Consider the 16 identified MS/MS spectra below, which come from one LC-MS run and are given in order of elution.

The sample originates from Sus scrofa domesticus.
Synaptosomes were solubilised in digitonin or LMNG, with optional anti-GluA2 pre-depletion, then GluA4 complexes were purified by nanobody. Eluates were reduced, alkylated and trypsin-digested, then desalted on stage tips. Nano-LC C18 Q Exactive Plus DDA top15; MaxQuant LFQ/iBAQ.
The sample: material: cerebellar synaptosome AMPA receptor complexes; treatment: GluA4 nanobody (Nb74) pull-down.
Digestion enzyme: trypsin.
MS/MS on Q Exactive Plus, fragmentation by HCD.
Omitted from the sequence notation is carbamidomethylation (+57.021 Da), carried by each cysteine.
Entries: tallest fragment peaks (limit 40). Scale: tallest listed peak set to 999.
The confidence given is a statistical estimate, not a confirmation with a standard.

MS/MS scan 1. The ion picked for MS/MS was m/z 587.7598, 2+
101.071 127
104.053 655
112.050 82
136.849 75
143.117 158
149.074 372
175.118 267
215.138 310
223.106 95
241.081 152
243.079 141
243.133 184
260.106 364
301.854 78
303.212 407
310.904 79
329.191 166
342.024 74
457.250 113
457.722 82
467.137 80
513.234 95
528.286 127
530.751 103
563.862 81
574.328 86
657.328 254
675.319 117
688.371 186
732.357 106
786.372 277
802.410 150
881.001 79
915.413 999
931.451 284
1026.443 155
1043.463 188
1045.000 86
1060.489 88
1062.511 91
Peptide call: MQEEEAQGPR [high]
Calculated monoisotopic mass: 1173.5084 Da
Annotation:
101.071 127 imm. Q
104.053 655 imm. M
112.050 82 none
136.849 75 none
143.117 158 none
149.074 372 none
175.118 267 y1
215.138 310 none
223.106 95 none
241.081 152 none
243.079 141 b2-NH3
243.133 184 none
260.106 364 b2
301.854 78 none
303.212 407 none
310.904 79 none
329.191 166 y3
342.024 74 none
457.250 113 y4
457.722 82 none
467.137 80 none
513.234 95 y9-H2O++
528.286 127 y5
530.751 103 none
563.862 81 none
574.328 86 none
657.328 254 y6
675.319 117 none
688.371 186 none
732.357 106 none
786.372 277 y7
802.410 150 none
881.001 79 none
915.413 999 y8
931.451 284 none
1026.443 155 y9-NH3
1043.463 188 y9
1045.000 86 none
1060.489 88 none
1062.511 91 none

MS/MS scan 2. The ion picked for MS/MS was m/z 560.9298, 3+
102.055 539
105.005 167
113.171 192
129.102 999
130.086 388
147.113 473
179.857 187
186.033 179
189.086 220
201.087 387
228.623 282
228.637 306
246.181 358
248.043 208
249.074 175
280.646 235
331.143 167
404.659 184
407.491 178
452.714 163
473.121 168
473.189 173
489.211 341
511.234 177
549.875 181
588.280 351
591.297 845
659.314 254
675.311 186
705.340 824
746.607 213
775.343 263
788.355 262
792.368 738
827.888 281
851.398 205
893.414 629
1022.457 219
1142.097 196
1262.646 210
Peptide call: AKECVAETSNSEEVK [high]
Calculated monoisotopic mass: 1679.7672 Da
Annotation:
102.055 539 imm. E
105.005 167 none
113.171 192 none
129.102 999 y1-H2O
130.086 388 y1-NH3
147.113 473 y1
179.857 187 none
186.033 179 none
189.086 220 TS internal
201.087 387 AE internal
228.623 282 none
228.637 306 none
246.181 358 y2
248.043 208 none
249.074 175 none
280.646 235 none
331.143 167 CVA internal
404.659 184 none
407.491 178 none
452.714 163 none
473.121 168 none
473.189 173 none
489.211 341 b4
511.234 177 none
549.875 181 none
588.280 351 b5
591.297 845 y5
659.314 254 b6
675.311 186 none
705.340 824 y6
746.607 213 none
775.343 263 y7-NH3
788.355 262 b7
792.368 738 y7
827.888 281 none
851.398 205 none
893.414 629 y8
1022.457 219 y9
1142.097 196 none
1262.646 210 none

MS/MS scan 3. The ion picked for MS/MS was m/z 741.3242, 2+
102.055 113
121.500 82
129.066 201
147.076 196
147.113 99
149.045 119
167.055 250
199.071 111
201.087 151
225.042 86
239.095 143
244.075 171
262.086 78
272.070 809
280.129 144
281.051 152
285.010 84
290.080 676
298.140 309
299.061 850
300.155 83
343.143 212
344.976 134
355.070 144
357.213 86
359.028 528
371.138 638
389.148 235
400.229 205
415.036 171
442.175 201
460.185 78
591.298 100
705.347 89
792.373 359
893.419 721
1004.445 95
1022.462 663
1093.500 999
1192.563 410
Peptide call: ECVAETSNSEEVK [high]
Calculated monoisotopic mass: 1480.6352 Da
Annotation:
102.055 113 a1
121.500 82 none
129.066 201 none
147.076 196 none
147.113 99 y1
149.045 119 none
167.055 250 none
199.071 111 none
201.087 151 AE internal
225.042 86 none
239.095 143 none
244.075 171 none
262.086 78 a2
272.070 809 b2-H2O
280.129 144 none
281.051 152 none
285.010 84 none
290.080 676 b2
298.140 309 none
299.061 850 none
300.155 83 VAE internal
343.143 212 none
344.976 134 none
355.070 144 none
357.213 86 y3-H2O
359.028 528 none
371.138 638 b3-H2O
389.148 235 b3
400.229 205 none
415.036 171 none
442.175 201 b4-H2O
460.185 78 b4
591.298 100 y5
705.347 89 y6
792.373 359 y7
893.419 721 y8
1004.445 95 y9-H2O
1022.462 663 y9
1093.500 999 y10
1192.563 410 y11

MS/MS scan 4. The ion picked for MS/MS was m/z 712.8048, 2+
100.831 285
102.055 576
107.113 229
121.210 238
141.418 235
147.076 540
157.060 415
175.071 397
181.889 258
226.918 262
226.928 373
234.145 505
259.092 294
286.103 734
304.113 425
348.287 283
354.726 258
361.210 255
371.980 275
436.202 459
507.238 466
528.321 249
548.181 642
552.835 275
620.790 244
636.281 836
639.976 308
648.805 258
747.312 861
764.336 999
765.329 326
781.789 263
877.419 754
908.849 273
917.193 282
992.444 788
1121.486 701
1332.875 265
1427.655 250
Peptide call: SSEEDIQEASDSK [high]
Calculated monoisotopic mass: 1423.5951 Da
Annotation:
100.831 285 none
102.055 576 imm. E
107.113 229 none
121.210 238 none
141.418 235 none
147.076 540 a2
157.060 415 b2-H2O
175.071 397 b2
181.889 258 none
226.918 262 none
226.928 373 none
234.145 505 y2
259.092 294 EE internal
286.103 734 b3-H2O
304.113 425 b3
348.287 283 none
354.726 258 none
361.210 255 none
371.980 275 none
436.202 459 y4
507.238 466 y5
528.321 249 none
548.181 642 b5
552.835 275 none
620.790 244 none
636.281 836 y6
639.976 308 none
648.805 258 none
747.312 861 y7-NH3
764.336 999 y7
765.329 326 none
781.789 263 none
877.419 754 y8
908.849 273 none
917.193 282 none
992.444 788 y9
1121.486 701 y10
1332.875 265 none
1427.655 250 none

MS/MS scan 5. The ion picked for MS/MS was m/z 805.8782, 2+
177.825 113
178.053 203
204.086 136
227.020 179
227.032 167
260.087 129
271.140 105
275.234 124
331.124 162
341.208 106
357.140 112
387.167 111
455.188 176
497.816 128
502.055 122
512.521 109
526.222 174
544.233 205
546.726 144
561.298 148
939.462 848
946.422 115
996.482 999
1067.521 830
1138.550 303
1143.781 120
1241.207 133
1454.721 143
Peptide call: SDGAAAAAGPGPEGAAGGAR [fairly high]
Calculated monoisotopic mass: 1609.7445 Da
Annotation:
177.825 113 none
178.053 203 none
204.086 136 none
227.020 179 none
227.032 167 none
260.087 129 b3
271.140 105 GAAA internal
275.234 124 none
331.124 162 b4
341.208 106 none
357.140 112 none
387.167 111 none
455.188 176 b6-H2O
497.816 128 none
502.055 122 none
512.521 109 none
526.222 174 b7-H2O
544.233 205 b7
546.726 144 none
561.298 148 none
939.462 848 y11
946.422 115 none
996.482 999 y12
1067.521 830 y13
1138.550 303 y14
1143.781 120 none
1241.207 133 none
1454.721 143 none

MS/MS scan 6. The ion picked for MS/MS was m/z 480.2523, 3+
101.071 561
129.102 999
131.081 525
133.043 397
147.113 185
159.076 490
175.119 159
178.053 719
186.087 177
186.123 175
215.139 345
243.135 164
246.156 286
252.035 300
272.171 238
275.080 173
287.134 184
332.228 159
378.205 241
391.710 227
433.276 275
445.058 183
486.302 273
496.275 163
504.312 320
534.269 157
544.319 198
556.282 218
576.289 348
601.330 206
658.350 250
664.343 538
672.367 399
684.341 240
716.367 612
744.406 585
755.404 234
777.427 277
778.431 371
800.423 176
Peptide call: RQEAAQPPISDAR [fairly high]
Calculated monoisotopic mass: 1437.7324 Da
Annotation:
101.071 561 imm. Q
129.102 999 none
131.081 525 none
133.043 397 none
147.113 185 none
159.076 490 none
175.119 159 y1
178.053 719 none
186.087 177 none
186.123 175 none
215.139 345 none
243.135 164 none
246.156 286 y2
252.035 300 none
272.171 238 none
275.080 173 none
287.134 184 none
332.228 159 none
378.205 241 y7++
391.710 227 none
433.276 275 none
445.058 183 none
486.302 273 none
496.275 163 none
504.312 320 none
534.269 157 none
544.319 198 none
556.282 218 b5
576.289 348 none
601.330 206 none
658.350 250 y6
664.343 538 none
672.367 399 none
684.341 240 b6
716.367 612 none
744.406 585 none
755.404 234 y7
777.427 277 none
778.431 371 none
800.423 176 none

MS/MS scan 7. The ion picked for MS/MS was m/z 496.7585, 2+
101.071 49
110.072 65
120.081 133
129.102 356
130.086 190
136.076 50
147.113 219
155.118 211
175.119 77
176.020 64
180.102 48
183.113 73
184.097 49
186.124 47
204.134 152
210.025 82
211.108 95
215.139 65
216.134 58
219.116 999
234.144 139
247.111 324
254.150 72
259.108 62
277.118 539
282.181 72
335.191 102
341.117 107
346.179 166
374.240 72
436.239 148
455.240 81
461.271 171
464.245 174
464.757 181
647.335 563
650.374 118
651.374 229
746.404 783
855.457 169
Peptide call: M(ox)VVGESGLGK [high]
Calculated monoisotopic mass: 991.5008 Da
Annotation:
101.071 49 none
110.072 65 none
120.081 133 none
129.102 356 y1-H2O
130.086 190 y1-NH3
136.076 50 none
147.113 219 y1
155.118 211 none
175.119 77 none
176.020 64 none
180.102 48 none
183.113 73 b2-CH4SO
184.097 49 none
186.124 47 y2-H2O
204.134 152 y2
210.025 82 none
211.108 95 none
215.139 65 none
216.134 58 none
219.116 999 a2
234.144 139 none
247.111 324 b2
254.150 72 none
259.108 62 none
277.118 539 none
282.181 72 b3-CH4SO
335.191 102 none
341.117 107 none
346.179 166 b3
374.240 72 y4
436.239 148 none
455.240 81 none
461.271 171 y5
464.245 174 none
464.757 181 prec-CH4SO++
647.335 563 y7
650.374 118 none
651.374 229 none
746.404 783 y8
855.457 169 none

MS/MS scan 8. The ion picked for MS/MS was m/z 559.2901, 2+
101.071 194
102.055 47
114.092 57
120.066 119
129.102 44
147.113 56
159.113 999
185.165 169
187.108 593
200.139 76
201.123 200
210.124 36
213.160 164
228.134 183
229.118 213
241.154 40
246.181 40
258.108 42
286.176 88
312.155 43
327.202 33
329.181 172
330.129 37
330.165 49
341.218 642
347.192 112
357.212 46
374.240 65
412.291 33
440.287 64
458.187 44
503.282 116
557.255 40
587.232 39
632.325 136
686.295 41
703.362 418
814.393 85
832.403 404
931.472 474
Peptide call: SVVEAEEQVK [high]
Calculated monoisotopic mass: 1116.5663 Da
Annotation:
101.071 194 imm. Q
102.055 47 imm. E
114.092 57 none
120.066 119 none
129.102 44 y1-H2O
147.113 56 y1
159.113 999 a2
185.165 169 none
187.108 593 b2
200.139 76 QV-CO internal
201.123 200 VE-CO internal
210.124 36 none
213.160 164 none
228.134 183 QV internal
229.118 213 VE internal
241.154 40 none
246.181 40 y2
258.108 42 EQ internal
286.176 88 b3
312.155 43 none
327.202 33 none
329.181 172 none
330.129 37 EAE internal
330.165 49 none
341.218 642 none
347.192 112 none
357.212 46 y3-NH3
374.240 65 y3
412.291 33 none
440.287 64 none
458.187 44 AEEQ internal
503.282 116 y4
557.255 40 none
587.232 39 none
632.325 136 y5
686.295 41 none
703.362 418 y6
814.393 85 y7-H2O
832.403 404 y7
931.472 474 y8

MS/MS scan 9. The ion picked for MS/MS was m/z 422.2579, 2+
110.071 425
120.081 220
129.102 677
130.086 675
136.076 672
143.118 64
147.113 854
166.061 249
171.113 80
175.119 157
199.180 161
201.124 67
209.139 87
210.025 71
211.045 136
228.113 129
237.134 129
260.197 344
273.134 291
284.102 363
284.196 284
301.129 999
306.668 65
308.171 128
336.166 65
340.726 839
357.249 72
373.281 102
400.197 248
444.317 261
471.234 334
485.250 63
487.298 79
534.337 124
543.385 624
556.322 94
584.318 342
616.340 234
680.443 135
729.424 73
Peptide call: YHVIAIK [fairly high]
Calculated monoisotopic mass: 842.5014 Da
Annotation:
110.071 425 imm. H
120.081 220 none
129.102 677 y1-H2O
130.086 675 y1-NH3
136.076 672 imm. Y
143.118 64 none
147.113 854 y1
166.061 249 none
171.113 80 none
175.119 157 none
199.180 161 none
201.124 67 none
209.139 87 HV-CO internal
210.025 71 none
211.045 136 none
228.113 129 none
237.134 129 HV internal
260.197 344 y2
273.134 291 a2
284.102 363 none
284.196 284 VIA internal
301.129 999 b2
306.668 65 none
308.171 128 none
336.166 65 none
340.726 839 y6++
357.249 72 none
373.281 102 none
400.197 248 b3
444.317 261 y4
471.234 334 none
485.250 63 none
487.298 79 none
534.337 124 none
543.385 624 y5
556.322 94 a5
584.318 342 b5
616.340 234 none
680.443 135 y6
729.424 73 none

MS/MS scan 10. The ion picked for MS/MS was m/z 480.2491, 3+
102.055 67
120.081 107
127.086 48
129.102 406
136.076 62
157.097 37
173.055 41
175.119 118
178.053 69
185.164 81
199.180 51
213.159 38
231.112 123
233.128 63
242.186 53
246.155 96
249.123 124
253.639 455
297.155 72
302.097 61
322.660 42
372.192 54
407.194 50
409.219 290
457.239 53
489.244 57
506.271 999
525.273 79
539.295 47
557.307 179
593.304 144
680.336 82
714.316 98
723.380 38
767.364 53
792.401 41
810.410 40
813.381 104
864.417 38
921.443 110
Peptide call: EFLKGPSSSPYAR [high]
Calculated monoisotopic mass: 1437.7252 Da
Annotation:
102.055 67 a1
120.081 107 imm. F
127.086 48 none
129.102 406 none
136.076 62 imm. Y
157.097 37 none
173.055 41 none
175.119 118 y1
178.053 69 none
185.164 81 none
199.180 51 none
213.159 38 none
231.112 123 none
233.128 63 none
242.186 53 LK internal
246.155 96 y2
249.123 124 a2
253.639 455 y4++
297.155 72 y5++
302.097 61 none
322.660 42 none
372.192 54 b3-H2O
407.194 50 none
409.219 290 y3
457.239 53 none
489.244 57 y4-NH3
506.271 999 y4
525.273 79 y10++
539.295 47 none
557.307 179 b5-H2O
593.304 144 y5
680.336 82 y6
714.316 98 none
723.380 38 none
767.364 53 y7
792.401 41 none
810.410 40 none
813.381 104 none
864.417 38 y8
921.443 110 y9

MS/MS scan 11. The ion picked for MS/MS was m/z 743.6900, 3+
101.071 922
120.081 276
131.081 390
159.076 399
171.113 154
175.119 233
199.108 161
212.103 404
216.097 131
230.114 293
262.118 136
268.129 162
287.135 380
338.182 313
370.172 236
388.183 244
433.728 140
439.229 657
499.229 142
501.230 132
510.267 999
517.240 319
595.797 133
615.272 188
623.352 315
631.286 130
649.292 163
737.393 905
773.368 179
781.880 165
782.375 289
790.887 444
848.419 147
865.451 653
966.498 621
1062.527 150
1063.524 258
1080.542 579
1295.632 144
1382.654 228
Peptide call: SAQTFNPTSSQNTQNLATYR [high]
Calculated monoisotopic mass: 2228.0458 Da
Annotation:
101.071 922 imm. Q
120.081 276 imm. F
131.081 390 a2
159.076 399 b2
171.113 154 PT-CO internal
175.119 233 y1
199.108 161 PT internal
212.103 404 NP internal
216.097 131 SQ internal
230.114 293 QT internal
262.118 136 FN internal
268.129 162 none
287.135 380 b3
338.182 313 y2
370.172 236 b4-H2O
388.183 244 b4
433.728 140 none
439.229 657 y3
499.229 142 none
501.230 132 PTSSQ internal
510.267 999 y4
517.240 319 b5-H2O
595.797 133 y10-H2O++
615.272 188 PTSSQN internal
623.352 315 y5
631.286 130 b6-H2O
649.292 163 b6
737.393 905 y6
773.368 179 none
781.880 165 y14-H2O++
782.375 289 y14-NH3++
790.887 444 y14++
848.419 147 y7-NH3
865.451 653 y7
966.498 621 y8
1062.527 150 y9-H2O
1063.524 258 y9-NH3
1080.542 579 y9
1295.632 144 y11
1382.654 228 y12

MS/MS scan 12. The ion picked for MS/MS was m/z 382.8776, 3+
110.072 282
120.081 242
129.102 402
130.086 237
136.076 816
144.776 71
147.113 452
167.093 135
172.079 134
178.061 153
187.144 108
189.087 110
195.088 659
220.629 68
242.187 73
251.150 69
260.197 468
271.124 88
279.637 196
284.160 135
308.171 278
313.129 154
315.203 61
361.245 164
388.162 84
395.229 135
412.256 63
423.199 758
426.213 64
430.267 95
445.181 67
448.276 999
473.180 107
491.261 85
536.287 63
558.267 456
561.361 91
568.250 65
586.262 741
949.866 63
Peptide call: GHLDYLSTLK [high]
Calculated monoisotopic mass: 1145.6081 Da
Annotation:
110.072 282 imm. H
120.081 242 none
129.102 402 y1-H2O
130.086 237 y1-NH3
136.076 816 imm. Y
144.776 71 none
147.113 452 y1
167.093 135 a2
172.079 134 none
178.061 153 none
187.144 108 none
189.087 110 ST internal
195.088 659 b2
220.629 68 none
242.187 73 y2-H2O
251.150 69 HL internal
260.197 468 y2
271.124 88 none
279.637 196 none
284.160 135 none
308.171 278 b3
313.129 154 none
315.203 61 none
361.245 164 y3
388.162 84 none
395.229 135 none
412.256 63 none
423.199 758 b4
426.213 64 none
430.267 95 y4-H2O
445.181 67 none
448.276 999 y4
473.180 107 none
491.261 85 none
536.287 63 none
558.267 456 a5
561.361 91 y5
568.250 65 b5-H2O
586.262 741 b5
949.866 63 none

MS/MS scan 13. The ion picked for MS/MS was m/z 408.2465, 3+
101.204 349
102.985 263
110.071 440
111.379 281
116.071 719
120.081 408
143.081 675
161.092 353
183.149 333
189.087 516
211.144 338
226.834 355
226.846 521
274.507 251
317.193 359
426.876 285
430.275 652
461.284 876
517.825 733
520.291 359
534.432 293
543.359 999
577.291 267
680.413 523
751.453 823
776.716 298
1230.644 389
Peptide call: STIAVAHLLAAR [high]
Calculated monoisotopic mass: 1221.7194 Da
Annotation:
101.204 349 none
102.985 263 none
110.071 440 imm. H
111.379 281 none
116.071 719 none
120.081 408 none
143.081 675 AA internal
161.092 353 a2
183.149 333 none
189.087 516 b2
211.144 338 none
226.834 355 none
226.846 521 none
274.507 251 none
317.193 359 y3
426.876 285 none
430.275 652 y4
461.284 876 y9++
517.825 733 y10++
520.291 359 none
534.432 293 none
543.359 999 y5
577.291 267 none
680.413 523 y6
751.453 823 y7
776.716 298 none
1230.644 389 none

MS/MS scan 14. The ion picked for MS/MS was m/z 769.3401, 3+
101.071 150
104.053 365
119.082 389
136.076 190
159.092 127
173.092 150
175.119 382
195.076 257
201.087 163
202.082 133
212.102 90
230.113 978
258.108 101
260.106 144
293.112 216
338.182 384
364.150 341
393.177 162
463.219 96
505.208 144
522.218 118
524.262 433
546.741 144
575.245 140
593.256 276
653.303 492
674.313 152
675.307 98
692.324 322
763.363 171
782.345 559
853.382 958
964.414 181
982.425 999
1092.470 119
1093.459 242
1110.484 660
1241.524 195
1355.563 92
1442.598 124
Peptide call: TQYEAVATSNMQEAEEWYR [high]
Calculated monoisotopic mass: 2304.9957 Da
Annotation:
101.071 150 imm. Q
104.053 365 imm. M
119.082 389 none
136.076 190 imm. Y
159.092 127 imm. W
173.092 150 AT internal
175.119 382 y1
195.076 257 none
201.087 163 EA internal
202.082 133 SN internal
212.102 90 b2-H2O
230.113 978 b2
258.108 101 QE internal
260.106 144 MQ internal
293.112 216 YE internal
338.182 384 y2
364.150 341 YEA internal
393.177 162 b3
463.219 96 YEAV internal
505.208 144 none
522.218 118 b4
524.262 433 y3
546.741 144 y8-H2O++
575.245 140 b5-H2O
593.256 276 b5
653.303 492 y4
674.313 152 b6-H2O
675.307 98 none
692.324 322 b6
763.363 171 b7
782.345 559 y5
853.382 958 y6
964.414 181 y7-H2O
982.425 999 y7
1092.470 119 y8-H2O
1093.459 242 y8-NH3
1110.484 660 y8
1241.524 195 y9
1355.563 92 y10
1442.598 124 y11

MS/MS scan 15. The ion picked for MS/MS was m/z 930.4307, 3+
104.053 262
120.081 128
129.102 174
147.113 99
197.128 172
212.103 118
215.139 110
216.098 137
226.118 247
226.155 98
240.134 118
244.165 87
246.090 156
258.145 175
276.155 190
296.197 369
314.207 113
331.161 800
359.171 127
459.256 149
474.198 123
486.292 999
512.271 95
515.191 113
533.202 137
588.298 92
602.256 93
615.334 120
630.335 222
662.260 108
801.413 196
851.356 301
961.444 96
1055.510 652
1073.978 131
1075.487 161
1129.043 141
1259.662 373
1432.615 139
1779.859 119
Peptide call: ADMNTFPNFTFEDPKFEAVEKPQS [fairly high]
Calculated monoisotopic mass: 2788.2690 Da
Annotation:
104.053 262 imm. M
120.081 128 imm. F
129.102 174 none
147.113 99 none
197.128 172 none
212.103 118 PN internal
215.139 110 none
216.098 137 y2-H2O
226.118 247 PQ internal
226.155 98 PK internal
240.134 118 EK-H2O internal
244.165 87 none
246.090 156 MN internal
258.145 175 EK internal
276.155 190 none
296.197 369 none
314.207 113 none
331.161 800 y3
359.171 127 FPN internal
459.256 149 y4
474.198 123 none
486.292 999 none
512.271 95 none
515.191 113 b5-H2O
533.202 137 b5
588.298 92 y5
602.256 93 none
615.334 120 none
630.335 222 y11++
662.260 108 b6-H2O
801.413 196 none
851.356 301 none
961.444 96 none
1055.510 652 y18++
1073.978 131 none
1075.487 161 none
1129.043 141 y19++
1259.662 373 y11
1432.615 139 none
1779.859 119 none

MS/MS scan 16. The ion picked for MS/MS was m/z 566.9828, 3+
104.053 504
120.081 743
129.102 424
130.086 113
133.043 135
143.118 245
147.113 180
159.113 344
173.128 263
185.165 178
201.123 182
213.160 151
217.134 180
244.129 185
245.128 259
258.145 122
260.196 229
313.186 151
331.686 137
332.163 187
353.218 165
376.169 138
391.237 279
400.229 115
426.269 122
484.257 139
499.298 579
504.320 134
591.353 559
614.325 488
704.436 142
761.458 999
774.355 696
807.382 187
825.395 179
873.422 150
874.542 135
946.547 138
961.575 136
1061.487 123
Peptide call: FSKPFMSLGISIMIK [high]
Calculated monoisotopic mass: 1697.9249 Da
Annotation:
104.053 504 imm. M
120.081 743 imm. F
129.102 424 y1-H2O
130.086 113 y1-NH3
133.043 135 none
143.118 245 none
147.113 180 y1
159.113 344 none
173.128 263 SL-CO internal
185.165 178 none
201.123 182 SL internal
213.160 151 none
217.134 180 PF-CO internal
244.129 185 none
245.128 259 PF internal
258.145 122 SLG internal
260.196 229 y2
313.186 151 SKP internal
331.686 137 none
332.163 187 MSL internal
353.218 165 none
376.169 138 PFM internal
391.237 279 y3
400.229 115 none
426.269 122 none
484.257 139 none
499.298 579 none
504.320 134 y4
591.353 559 y5
614.325 488 none
704.436 142 y6
761.458 999 y7
774.355 696 none
807.382 187 b7-H2O
825.395 179 b7
873.422 150 none
874.542 135 y8
946.547 138 none
961.575 136 y9
1061.487 123 none